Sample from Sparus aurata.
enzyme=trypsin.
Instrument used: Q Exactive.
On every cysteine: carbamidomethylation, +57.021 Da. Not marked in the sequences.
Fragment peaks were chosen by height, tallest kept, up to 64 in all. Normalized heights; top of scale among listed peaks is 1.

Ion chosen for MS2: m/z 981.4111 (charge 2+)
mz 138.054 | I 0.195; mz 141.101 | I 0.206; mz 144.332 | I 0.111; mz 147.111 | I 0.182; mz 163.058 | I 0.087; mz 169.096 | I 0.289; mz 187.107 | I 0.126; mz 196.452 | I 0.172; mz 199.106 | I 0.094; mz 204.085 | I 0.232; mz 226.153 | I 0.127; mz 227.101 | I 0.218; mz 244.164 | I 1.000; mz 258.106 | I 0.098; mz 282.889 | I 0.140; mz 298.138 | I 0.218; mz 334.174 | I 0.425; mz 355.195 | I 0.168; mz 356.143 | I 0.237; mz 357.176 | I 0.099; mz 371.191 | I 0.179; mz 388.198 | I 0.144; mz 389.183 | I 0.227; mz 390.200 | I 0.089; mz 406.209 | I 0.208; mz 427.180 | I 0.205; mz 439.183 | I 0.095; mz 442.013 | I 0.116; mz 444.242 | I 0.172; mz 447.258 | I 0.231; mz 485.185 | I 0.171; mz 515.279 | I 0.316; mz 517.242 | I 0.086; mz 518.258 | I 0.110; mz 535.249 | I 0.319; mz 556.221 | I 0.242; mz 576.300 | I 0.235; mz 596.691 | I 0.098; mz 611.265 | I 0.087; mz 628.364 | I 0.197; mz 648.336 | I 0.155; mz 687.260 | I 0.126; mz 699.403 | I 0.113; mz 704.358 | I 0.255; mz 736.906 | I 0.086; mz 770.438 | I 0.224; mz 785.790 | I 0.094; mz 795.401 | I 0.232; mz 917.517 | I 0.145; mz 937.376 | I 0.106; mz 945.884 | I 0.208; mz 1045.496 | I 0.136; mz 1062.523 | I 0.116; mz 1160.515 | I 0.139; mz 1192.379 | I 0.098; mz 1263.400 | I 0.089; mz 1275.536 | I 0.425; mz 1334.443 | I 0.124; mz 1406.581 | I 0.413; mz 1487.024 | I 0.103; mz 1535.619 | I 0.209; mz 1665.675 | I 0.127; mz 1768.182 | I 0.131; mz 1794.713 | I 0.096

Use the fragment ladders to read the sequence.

The neutral mass of the precursor (m/z 981.4111, 2+) is 1960.808 Da.

y ladder as read from the C-terminus, with water plus a proton (19.018) as the base:
y1 147.111: +128.093 = K
y2 244.164: +97.053 = P
y4 444.242: +200.078 = a gap (could be A + E, in either order)
y5 515.279: +71.037 = A
y6 628.364: +113.085 = L/I
y7 699.403: +71.039 = A
y8 770.438: +71.035 = A
y10 1045.496: +275.058 = a gap (could be C(+57.02) + D, in either order)
y11 1160.515: +115.019 = D
y12 1275.536: +115.021 = D
y13 1406.581: +131.045 = M
y14 1535.619: +129.038 = E
The whole peptide (MH+) lies 426.20 above the last y ion, matching an unread stretch

b series, N-terminal residue first, counted from a proton (1.007):
b2 169.096: +168.089 = a gap (could be A + P, in either order)
b3 298.138: +129.042 = E
b4 427.180: +129.042 = E
b5 556.221: +129.041 = E
b6 687.260: +131.039 = M
b? 1192.379: +505.119 = an unread stretch
b? 1263.400: +71.021 = A
b? 1334.443: +71.043 = A

Partial sequence: [168.089 Da]EEEMDD[275.058 Da]AALA[200.078 Da]PK. I and L are not distinguished.

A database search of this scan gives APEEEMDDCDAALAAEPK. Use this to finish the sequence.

168.089 = AP (calculated 168.090)
275.058 = C[Carbamidomethyl]D (calculated 275.058)
200.078 = AE (calculated 200.080)
Peptide mass: 1960.803 Da (calculated).

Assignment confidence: 0.99
Peaks accounted for:
| m/z | ion |
|---|---|
| 141.101 | a2 |
| 147.111 | y1 |
| 169.096 | b2 |
| 199.106 | int. PE-CO |
| 226.153 | y2-H2O |
| 227.101 | int. PE |
| 244.164 | y2 |
| 258.106 | int. DAA |
| 298.138 | b3 |
| 355.195 | y3-H2O |
| 356.143 | int. PEE |
| 371.191 | int. DAAL |
| 427.180 | b4 |
| 444.242 | y4 |
| 485.185 | int. PEEE |
| 515.279 | y5 |
| 556.221 | b5 |
| 628.364 | y6 |
| 687.260 | b6 |
| 699.403 | y7 |
| 770.438 | y8 |
| 937.376 | y17-NH3++ |
| 945.884 | y17++ |
| 1045.496 | y10 |
| 1160.515 | y11 |
| 1192.379 | b10 |
| 1263.400 | b11 |
| 1275.536 | y12 |
| 1334.443 | b12 |
| 1406.581 | y13 |
| 1535.619 | y14 |